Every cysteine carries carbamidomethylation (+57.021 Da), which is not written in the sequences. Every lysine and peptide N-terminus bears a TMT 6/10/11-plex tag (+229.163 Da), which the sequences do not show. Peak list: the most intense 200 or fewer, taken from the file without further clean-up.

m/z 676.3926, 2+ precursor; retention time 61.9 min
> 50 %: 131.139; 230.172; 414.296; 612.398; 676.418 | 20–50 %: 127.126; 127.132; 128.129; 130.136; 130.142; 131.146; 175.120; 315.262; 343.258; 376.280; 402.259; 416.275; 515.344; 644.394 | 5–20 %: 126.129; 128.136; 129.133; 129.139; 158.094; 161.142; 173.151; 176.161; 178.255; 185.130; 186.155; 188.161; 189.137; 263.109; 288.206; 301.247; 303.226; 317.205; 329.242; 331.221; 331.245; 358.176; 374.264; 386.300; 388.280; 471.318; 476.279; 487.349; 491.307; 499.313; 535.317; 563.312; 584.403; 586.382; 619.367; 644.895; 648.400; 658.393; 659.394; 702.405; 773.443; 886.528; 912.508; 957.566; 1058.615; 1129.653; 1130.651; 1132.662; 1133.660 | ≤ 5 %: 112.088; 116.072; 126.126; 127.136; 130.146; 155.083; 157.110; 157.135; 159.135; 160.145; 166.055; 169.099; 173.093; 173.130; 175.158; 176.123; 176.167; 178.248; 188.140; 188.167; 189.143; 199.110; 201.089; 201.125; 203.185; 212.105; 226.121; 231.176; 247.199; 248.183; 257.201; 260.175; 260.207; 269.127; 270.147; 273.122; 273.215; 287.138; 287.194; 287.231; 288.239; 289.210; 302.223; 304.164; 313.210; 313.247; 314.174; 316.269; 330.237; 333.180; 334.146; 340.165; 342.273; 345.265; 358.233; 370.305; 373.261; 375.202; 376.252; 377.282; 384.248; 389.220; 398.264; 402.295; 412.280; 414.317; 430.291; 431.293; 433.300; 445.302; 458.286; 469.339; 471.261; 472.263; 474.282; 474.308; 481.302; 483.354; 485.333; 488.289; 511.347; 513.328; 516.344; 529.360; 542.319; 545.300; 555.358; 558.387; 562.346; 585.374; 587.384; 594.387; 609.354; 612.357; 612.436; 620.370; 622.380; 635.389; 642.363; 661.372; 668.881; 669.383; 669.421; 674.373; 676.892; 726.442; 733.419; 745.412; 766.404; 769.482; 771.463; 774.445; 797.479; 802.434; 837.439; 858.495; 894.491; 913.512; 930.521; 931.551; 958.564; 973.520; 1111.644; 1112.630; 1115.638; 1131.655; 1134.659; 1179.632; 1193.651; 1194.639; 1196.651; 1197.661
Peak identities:
* 376.280 = y1 +K
* 491.307 = y2 +D
* 562.346 = y3 +A
* 619.367 = y4 +G
* 766.404 = y5 +M[Oxidation]
* 837.439 = y6 +A
* 331.221 = b1 +T
* 402.259 = b2 +A
* 515.344 = b3 +L
* 586.382 = b4 +A
* 733.419 = b5 +M[Oxidation]
* 474.282 = y2-NH3
* 702.405 = y5-CH4SO
* 773.443 = y6-CH4SO
* 886.528 = y7-CH4SO
* 957.566 = y8-CH4SO
* 384.248 = b2-H2O
* 669.421 = b5-CH4SO
* 726.442 = b6-CH4SO
* 797.479 = b7-CH4SO
* 912.508 = b8-CH4SO
* 303.226 = a1
* 374.264 = a2
* 487.349 = a3
* 558.387 = a4
* 644.394 = parent-CH4SO²⁺
* 230.172 = intact tag
* 126.126 = reporter
* 126.129 = reporter
* 127.126 = reporter
* 127.132 = reporter
* 127.136 = reporter
* 128.129 = reporter
* 128.136 = reporter
* 129.133 = reporter
* 129.139 = reporter
* 130.136 = reporter
* 130.142 = reporter
* 130.146 = reporter
* 131.139 = reporter
* 131.146 = reporter
* 231.176 = intact tag+i
* 377.282 = y1+i
* 516.344 = b3+i
* 587.384 = b4+i
* 620.370 = y4+i
* 644.895 = parent-CH4SO²⁺+i
* 774.445 = y6-CH4SO+i
* 913.512 = b8-CH4SO+i
* 958.564 = y8-CH4SO+i
Candidate peptides:
1. TALAM[Oxidation]GADK - 0.99
Mass error: +9.1 ppm
Intensity explained: 48%
Bond coverage: 8 of 8
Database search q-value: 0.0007
Order not fixed by the main ion series: none

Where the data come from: Organism: Desulfitobacterium hafniense DCB-2. Enzyme: trypsin. Which instrument and fragmentation? Orbitrap Fusion Lumos and HCD.